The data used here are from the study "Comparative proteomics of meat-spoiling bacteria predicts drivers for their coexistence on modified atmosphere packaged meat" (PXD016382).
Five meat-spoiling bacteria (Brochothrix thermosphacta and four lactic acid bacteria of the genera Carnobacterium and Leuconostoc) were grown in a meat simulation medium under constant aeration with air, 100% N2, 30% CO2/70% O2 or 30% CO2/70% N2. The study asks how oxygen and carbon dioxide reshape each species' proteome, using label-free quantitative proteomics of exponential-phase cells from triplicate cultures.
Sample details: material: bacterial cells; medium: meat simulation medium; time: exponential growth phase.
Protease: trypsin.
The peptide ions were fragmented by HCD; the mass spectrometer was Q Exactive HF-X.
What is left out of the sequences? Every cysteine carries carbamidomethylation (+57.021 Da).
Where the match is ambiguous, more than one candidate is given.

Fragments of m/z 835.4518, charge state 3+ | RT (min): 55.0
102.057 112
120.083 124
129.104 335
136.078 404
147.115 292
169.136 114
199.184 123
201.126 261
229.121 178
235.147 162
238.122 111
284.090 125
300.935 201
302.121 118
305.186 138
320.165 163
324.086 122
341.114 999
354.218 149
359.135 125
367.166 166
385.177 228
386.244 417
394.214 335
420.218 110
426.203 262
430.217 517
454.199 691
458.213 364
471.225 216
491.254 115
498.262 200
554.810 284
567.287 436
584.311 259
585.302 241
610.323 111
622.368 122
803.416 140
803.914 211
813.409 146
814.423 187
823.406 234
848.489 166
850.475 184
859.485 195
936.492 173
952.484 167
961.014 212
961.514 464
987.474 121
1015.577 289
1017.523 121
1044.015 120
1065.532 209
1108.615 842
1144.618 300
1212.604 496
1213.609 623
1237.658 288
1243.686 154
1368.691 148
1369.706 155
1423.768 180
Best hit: no peptide assigned
Measured neutral mass: 2503.334 Da